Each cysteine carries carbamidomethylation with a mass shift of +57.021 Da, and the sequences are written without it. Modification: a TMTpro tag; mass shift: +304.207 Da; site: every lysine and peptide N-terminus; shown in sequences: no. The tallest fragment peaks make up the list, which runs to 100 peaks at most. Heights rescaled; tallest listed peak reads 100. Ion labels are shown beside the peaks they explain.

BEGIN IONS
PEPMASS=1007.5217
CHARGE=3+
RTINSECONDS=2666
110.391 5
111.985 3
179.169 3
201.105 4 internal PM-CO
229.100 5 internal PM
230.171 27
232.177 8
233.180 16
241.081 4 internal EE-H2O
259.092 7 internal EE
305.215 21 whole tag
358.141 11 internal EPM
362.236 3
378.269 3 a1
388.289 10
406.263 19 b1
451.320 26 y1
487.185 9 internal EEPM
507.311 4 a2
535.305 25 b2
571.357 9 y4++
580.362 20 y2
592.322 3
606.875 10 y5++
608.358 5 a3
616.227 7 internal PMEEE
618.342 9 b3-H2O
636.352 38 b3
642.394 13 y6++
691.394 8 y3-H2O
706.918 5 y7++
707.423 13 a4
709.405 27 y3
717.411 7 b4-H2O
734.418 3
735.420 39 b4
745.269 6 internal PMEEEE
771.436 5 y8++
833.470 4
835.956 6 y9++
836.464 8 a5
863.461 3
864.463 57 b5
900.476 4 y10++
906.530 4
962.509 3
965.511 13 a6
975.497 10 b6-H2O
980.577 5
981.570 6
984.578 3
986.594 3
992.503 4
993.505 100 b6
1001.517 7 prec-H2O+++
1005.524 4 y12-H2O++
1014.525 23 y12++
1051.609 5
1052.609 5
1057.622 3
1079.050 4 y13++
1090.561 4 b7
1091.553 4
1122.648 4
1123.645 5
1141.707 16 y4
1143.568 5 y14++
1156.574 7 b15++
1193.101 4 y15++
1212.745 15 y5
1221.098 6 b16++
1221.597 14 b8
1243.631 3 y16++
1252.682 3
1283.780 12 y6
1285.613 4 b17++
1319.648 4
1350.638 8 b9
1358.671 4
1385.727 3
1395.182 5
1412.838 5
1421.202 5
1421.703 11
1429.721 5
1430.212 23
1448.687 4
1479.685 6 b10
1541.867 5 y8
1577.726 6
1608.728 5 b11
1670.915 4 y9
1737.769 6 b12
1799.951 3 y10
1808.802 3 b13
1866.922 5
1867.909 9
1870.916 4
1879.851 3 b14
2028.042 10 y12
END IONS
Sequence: TETVEEPMEEEEAAKEEK
P(correct): 0.99
Molecular formula: C110[13C]21H213N23[15N]6O48S | Calculated mass: 3019.5365 Da | Precursor error: +2.2 ppm | Intensity explained: 75% | Backbone bonds with an ion: 17 of 17 | Protein match: Endoplasmin (HSP90B1, P14625) | Location: 286-303 | Protein's organism: Homo sapiens | Precursor neutral mass: 3019.543 Da | Residues the ladder does not order: none

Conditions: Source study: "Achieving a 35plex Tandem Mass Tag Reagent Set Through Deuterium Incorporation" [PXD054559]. Organism(s): Homo sapiens. Experimental condition: material: cells. For digestion, trypsin was used. Dissociation method: HCD.